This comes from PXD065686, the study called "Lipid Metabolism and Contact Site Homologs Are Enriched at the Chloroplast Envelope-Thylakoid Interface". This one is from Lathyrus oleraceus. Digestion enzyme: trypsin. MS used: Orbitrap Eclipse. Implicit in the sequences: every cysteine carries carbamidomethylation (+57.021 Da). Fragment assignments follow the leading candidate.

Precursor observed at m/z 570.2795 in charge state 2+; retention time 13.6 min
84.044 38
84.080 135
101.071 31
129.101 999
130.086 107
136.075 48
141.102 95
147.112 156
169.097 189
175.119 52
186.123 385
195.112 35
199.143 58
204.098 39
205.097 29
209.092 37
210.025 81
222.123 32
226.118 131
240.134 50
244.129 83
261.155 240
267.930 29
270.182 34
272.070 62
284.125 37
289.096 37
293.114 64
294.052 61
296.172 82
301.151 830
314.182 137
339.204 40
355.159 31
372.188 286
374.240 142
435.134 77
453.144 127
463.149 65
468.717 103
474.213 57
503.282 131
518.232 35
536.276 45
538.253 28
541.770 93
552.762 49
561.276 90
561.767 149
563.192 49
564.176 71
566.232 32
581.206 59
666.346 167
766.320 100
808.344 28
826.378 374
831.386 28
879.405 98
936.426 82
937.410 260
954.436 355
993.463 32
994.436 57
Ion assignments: 129.101 [y1-H2O+], 186.123 [b2+], 826.378 [y6+], 954.436 [y7+], 937.410 [y7-NH3+], 261.155 [y2+], 169.097 [b2-NH3+], 666.346 [y5+], 147.112 [y1+], 561.767 [p-NH3++], 374.240 [y3+], 314.182 [b3+], 84.080 [immonium K-NH3], 503.282 [y4+], 453.144 [internal CYE], 130.086 [y1-NH3+], 468.717 [y7-H2O++], 766.320 [b6+], 879.405 [b7+], 541.770 [y8++], 561.276 [p-H2O++], 244.129 [y2-NH3+], 936.426 [y7-H2O+], 296.172 [b3-H2O+], 435.134 [internal CYE-H2O], 293.114 [internal YE], 581.206 [internal QCYE], 474.213 [b4+], 136.075 [immonium Y], 84.044 [immonium E-H2O], 289.096 [internal QC], 566.232 [internal CYEL], 101.071 [immonium Q]
Best match: GKQCYELNK
Reliability: almost certain
Next best: -
Mods: only the fixed ones; Mass error: +0.3 ppm; Intensity explained: 67%; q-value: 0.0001; Organism: Pisum sativum; Precursor neutral mass: 1138.544 Da